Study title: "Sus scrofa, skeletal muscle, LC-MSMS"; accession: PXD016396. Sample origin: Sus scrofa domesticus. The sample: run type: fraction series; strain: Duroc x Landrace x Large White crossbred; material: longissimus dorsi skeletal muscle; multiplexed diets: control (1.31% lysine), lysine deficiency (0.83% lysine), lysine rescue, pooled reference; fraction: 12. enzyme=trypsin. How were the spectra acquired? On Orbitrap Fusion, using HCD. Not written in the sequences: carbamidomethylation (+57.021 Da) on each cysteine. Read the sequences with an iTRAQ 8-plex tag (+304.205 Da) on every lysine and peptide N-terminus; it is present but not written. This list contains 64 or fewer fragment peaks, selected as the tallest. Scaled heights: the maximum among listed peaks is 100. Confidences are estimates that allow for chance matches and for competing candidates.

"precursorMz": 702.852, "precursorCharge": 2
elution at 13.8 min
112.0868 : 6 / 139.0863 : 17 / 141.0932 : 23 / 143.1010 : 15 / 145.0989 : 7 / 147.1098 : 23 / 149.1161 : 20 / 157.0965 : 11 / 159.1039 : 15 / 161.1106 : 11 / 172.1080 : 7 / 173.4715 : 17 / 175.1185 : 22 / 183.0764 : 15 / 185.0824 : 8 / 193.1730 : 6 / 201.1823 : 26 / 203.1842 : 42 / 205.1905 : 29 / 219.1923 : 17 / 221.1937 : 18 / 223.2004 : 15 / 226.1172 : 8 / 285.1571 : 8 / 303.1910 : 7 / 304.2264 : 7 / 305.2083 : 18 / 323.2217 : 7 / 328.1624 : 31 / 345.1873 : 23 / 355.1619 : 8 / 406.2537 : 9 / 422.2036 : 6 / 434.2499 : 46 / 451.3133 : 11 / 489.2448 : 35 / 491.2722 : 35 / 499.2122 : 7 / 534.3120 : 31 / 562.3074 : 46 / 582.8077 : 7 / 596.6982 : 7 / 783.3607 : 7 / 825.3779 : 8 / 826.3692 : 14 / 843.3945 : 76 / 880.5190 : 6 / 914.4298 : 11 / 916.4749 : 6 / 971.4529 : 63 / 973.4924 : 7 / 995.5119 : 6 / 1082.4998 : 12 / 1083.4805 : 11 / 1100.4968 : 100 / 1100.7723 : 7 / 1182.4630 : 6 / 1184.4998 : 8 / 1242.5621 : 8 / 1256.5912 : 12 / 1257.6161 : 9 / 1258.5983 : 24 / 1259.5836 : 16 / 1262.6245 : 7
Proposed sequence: EGAPGAEGSP(ox)GR - 75%
Measured neutral mass: 1403.689 Da
Ions assigned: y1 = 175.1185 | y3 = 345.1873 | y5 = 489.2448 | y9 = 843.3945 | y9++ = 422.2036 | y10 = 914.4298 | y11 = 971.4529 | b1 = 434.2499 | b2 = 491.2722 | b3 = 562.3074 | b7 = 916.4749 | b8 = 973.4924 | y3-NH3 = 328.1624 | y9-H2O = 825.3779 | y9-NH3 = 826.3692 | a1 = 406.2537 | a3 = 534.3120 | int GAP = 226.1172 | int PGAE = 355.1619 | int PGAEGS = 499.2122 | imm. R-NH3 = 112.0868